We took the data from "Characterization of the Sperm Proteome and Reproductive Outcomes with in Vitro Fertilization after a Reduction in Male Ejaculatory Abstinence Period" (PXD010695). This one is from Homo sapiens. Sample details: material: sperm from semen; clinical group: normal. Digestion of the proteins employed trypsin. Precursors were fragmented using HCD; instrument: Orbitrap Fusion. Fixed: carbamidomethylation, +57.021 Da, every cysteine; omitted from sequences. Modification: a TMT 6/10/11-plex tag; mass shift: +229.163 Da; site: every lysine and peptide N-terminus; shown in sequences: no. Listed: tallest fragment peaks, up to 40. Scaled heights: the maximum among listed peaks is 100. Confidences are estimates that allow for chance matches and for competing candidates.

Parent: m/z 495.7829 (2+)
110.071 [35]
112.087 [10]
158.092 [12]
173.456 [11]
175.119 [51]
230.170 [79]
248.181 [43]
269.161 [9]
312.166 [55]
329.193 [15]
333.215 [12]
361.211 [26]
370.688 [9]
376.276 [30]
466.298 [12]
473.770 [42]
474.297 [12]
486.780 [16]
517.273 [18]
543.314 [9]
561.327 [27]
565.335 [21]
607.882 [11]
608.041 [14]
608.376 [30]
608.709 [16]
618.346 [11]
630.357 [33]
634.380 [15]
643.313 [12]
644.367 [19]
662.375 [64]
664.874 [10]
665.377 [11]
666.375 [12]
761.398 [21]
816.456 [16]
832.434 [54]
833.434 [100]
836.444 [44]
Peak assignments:
230.170 intact tag
662.375 b4
312.166 y3-NH3
175.119 y1
630.357 y6
561.327 b3
361.211 b1
644.367 b4-H2O
517.273 y5
816.456 b6
486.780 prec-H2O++
634.380 a4
329.193 y3
158.092 y1-NH3
333.215 a1
474.297 b2
112.087 immonium R-NH3
543.314 b3-H2O
Potential peptides:
  MLSTPGR (prob. 98%)
Calculated monoisotopic mass: 989.5531 Da
Precursor error: -1.9 ppm
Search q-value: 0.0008
Source protein: TBC1 domain family member 1 (TBC1D1, Q86TI0)
Taxon: Homo sapiens
Precursor neutral mass: 989.551 Da
Order taken from the database: P5-G6